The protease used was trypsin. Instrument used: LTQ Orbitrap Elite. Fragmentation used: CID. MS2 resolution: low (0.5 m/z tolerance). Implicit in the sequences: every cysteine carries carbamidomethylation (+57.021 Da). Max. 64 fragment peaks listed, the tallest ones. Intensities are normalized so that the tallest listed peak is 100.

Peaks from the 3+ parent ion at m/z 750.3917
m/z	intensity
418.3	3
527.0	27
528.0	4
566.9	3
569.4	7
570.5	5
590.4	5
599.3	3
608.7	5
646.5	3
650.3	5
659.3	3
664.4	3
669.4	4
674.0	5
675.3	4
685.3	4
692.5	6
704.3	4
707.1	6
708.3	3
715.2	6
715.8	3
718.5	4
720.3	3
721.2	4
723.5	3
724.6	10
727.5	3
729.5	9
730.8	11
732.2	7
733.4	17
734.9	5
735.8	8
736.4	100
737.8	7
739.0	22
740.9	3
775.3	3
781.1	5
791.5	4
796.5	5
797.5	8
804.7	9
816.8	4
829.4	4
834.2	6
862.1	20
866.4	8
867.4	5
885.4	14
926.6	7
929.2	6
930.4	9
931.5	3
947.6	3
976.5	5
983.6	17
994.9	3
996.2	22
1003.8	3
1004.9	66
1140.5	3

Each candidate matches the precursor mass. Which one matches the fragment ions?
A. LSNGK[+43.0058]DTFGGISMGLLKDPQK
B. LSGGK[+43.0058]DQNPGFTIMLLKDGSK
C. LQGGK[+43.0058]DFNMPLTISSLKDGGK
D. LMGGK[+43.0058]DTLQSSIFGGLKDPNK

The answer is C. Per candidate, the matched b and y ions number 3 for A, 4 for B, 14 for C and 1 for D.

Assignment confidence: 0.85
Marked peaks:
y7	704.3
y14++	730.8
y8	791.5
y15++	804.7
y16++	862.1
b8-H2O	885.4
y17++	947.6
y19++	1004.9